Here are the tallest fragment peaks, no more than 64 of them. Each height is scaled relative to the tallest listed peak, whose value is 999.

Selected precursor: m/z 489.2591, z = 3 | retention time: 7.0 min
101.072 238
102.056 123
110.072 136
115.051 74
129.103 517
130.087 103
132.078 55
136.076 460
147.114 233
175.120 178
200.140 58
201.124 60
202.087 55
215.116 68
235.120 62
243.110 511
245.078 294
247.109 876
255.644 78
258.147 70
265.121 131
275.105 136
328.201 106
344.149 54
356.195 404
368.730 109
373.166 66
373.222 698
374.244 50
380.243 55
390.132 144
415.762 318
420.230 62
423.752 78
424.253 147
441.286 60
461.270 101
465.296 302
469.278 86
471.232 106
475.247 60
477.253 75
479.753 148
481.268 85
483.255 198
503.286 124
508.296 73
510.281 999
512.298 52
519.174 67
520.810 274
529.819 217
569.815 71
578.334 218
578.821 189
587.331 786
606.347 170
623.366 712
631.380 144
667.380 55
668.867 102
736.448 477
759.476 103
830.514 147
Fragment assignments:
587.33,y10(2+)
129.10,y1-H2O
136.08,imm Y
415.76,y7(2+)
465.30,y8(2+)
520.81,y9-H2O(2+)
101.07,imm Q
147.11,y1
529.82,y9(2+)
483.26,precursor-H2O(3+)
578.82,y10-NH3(2+)
830.51,y7
631.38,y5
390.13,b3-H2O
275.11,b2-H2O
265.12,a2
503.29,y4
102.06,a1
130.09,y1-NH3
759.48,y6
668.87,y11(2+)
258.15,y2-NH3
519.17,b4-H2O
380.24,y6(2+)
344.15,internal-DEV
374.24,y3
Leading candidate: EYDEVAKKEVQK
Certainty: 0.99
Modifications: none | Formula: C64H104N16O23 | Monoisotopic mass: 1464.7460 Da | Precursor error: +6.4 ppm | Bonds covered: 10 of 11 | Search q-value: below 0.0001 | Protein match: PrkA serine protein kinase C-terminal domain (DEACI_1900, A0A8S0XBH5) | Observed mass: 1464.755 Da | Residues whose order the peaks leave open: V10-Q11
Probable second peptide in the scan: GGQLIHPTR (2+, m/z 489.78): b2 115.05, y1 175.12, b3 243.11, b4 356.20, y3 373.22, b5 469.28, y4 510.28, y5 623.37, y6 736.45

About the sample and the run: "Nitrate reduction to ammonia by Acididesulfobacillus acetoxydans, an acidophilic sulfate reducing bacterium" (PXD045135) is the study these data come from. Source organism: Acididesulfobacillus acetoxydans. enzyme=trypsin. The spectra come from Orbitrap Exploris 480, and fragmentation was by HCD.